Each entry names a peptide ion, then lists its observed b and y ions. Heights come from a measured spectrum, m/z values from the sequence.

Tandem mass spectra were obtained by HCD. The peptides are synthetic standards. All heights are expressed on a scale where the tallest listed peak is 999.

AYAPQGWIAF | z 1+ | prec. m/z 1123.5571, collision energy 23
818.420; 999 "y7" / 887.441; 950 "b8" / 774.357; 545 "b7" /
958.478; 529 "b9" / 889.457; 294 "y8" / 588.278; 83 "b6" /
531.256; 59 "b5" / 536.287; 12 "y4" / 593.308; 10 "y5" /
721.367; 9 "y6" / 306.145; 9 "b3" / 403.198; 7 "b4" /
235.108; 4 "b2"

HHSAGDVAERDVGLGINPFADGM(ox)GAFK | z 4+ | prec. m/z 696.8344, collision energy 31
751.361; 999 "b15++" / 275.125; 931 "b2" / 812.361; 436 "y8" /
864.924; 415 "b17++" / 666.308; 409 "b13++" / 528.745; 347 "y10++" /
808.393; 250 "y24+++" / 807.903; 227 "b16++" / 741.324; 212 "y7" /
1056.482; 206 "y10" / 626.297; 196 "y6" / 722.850; 190 "b14++" /
959.429; 169 "y9" / 147.113; 137 "y1" / 294.181; 136 "y2" /
422.240; 131 "y4" / 588.263; 102 "b11++" / 605.243; 100 "b6" /
637.797; 72 "b12++" / 362.157; 52 "b3" / 433.194; 42 "b4" /
704.311; 40 "b7" / 609.303; 34 "b18+++" / 183.113; 33 "y3++" /
365.218; 32 "y3" / 303.125; 22 "b6++" / 805.406; 21 "y16++" /
352.659; 21 "b7++" / 482.236; 21 "b14+++" / 530.750; 19 "b10++"

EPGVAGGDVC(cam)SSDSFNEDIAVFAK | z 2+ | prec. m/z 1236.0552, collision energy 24
365.218; 999 "y3" / 535.324; 540 "y5" / 1689.742; 520 "y15" /
1044.963; 510 "y20++" / 1529.712; 358 "y14" / 1240.621; 318 "y11" /
464.287; 302 "y4" / 1442.680; 275 "y13" / 1123.008; 267 "y22++" /
218.150; 249 "y2" / 1006.520; 238 "y9" / 1355.648; 205 "y12" /
648.408; 195 "y6" / 763.435; 193 "y7" / 1009.444; 184 "y19++" /
1788.811; 181 "y16" / 782.368; 174 "b9" / 1171.534; 162 "y23++" /
454.230; 150 "b5" / 1231.490; 137 "b13" / 1960.859; 123 "y18" /
765.360; 116 "y14++" / 1153.589; 108 "y10" / 892.477; 107 "y8" /
942.399; 84 "b10" / 1094.497; 73 "y21++" / 147.113; 70 "y1" /
383.193; 67 "b4" / 1465.590; 64 "b15" / 1823.703; 57 "b18" /
845.375; 56 "y15++" / 683.299; 54 "b8" / 1903.838; 52 "y17"

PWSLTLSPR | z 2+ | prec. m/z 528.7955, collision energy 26
773.452; 999 "y7" / 284.139; 591 "b2" / 573.336; 247 "y5" /
959.531; 226 "y8" / 686.420; 164 "y6" / 371.171; 139 "b3" /
472.288; 100 "y4" / 359.204; 100 "y3" / 484.255; 67 "b4" /
480.269; 58 "y8++" / 585.303; 45 "b5" / 272.172; 37 "y2" /
698.387; 24 "b6" / 175.119; 20 "y1"

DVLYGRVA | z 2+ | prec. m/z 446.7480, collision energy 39
565.309; 999 "y5" / 678.393; 628 "y6" / 402.246; 599 "y4" /
215.103; 396 "b2" / 189.123; 66 "y2" / 345.224; 29 "y3" /
548.271; 18 "b5" / 283.158; 14 "y5++" / 704.373; 4 "b6"

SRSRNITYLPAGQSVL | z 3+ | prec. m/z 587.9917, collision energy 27
630.346; 999 "b11++" / 766.402; 995 "b14++" / 546.301; 694 "b9++" /
658.857; 644 "b12++" / 722.886; 618 "b13++" / 815.937; 253 "b15++" /
132.102; 174 "y1" / 231.170; 142 "y2" / 489.759; 57 "b8++" /
594.828; 25 "b10++" / 318.202; 18 "y3" / 671.372; 17 "y7" /
815.448; 13 "b7" / 408.228; 11 "b7++" / 1091.596; 9 "b9" /
446.261; 8 "y4" / 244.140; 5 "b2"